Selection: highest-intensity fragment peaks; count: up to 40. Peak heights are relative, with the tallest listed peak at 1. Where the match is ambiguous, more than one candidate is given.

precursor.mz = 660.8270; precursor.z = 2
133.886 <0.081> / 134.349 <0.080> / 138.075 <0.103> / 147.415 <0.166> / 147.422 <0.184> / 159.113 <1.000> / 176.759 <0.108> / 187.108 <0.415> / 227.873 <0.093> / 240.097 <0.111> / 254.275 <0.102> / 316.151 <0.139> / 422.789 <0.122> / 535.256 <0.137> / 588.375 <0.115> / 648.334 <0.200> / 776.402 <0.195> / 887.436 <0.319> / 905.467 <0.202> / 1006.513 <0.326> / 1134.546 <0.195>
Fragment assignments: y4 535.26 | y5 648.33 | y6 776.40 | y9 1134.55 | b2 187.11 | b3 316.15 | y7-NH3 887.44 | a2 159.11
Hits:
1) SVETQQLEC[Carbamidomethyl]VK, 99%
Modified residues: carbamidomethylation on C9; Calculated monoisotopic mass: 1319.6391 Da; Error: +0.3 ppm; Explained intensity: 59%; Bond coverage: 5 of 10; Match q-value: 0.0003; Protein match: LOW QUALITY PROTEIN: baculoviral IAP repeat-containing protein 6-like (LOC113492500, A0A7E5VBV7); Residues: 1249-1259; Taxon: Trichoplusia ni; Precursor neutral mass: 1319.639 Da; Order taken from the database: S1-V2, T4-Q5, E8-K11

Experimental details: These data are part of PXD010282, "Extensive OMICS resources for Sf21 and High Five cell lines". Species in the dataset: Spodoptera frugiperda and Trichoplusia ni. The peptides come from proteins digested with trypsin. The software merged each recognised isotope cluster into one peak at charge 1.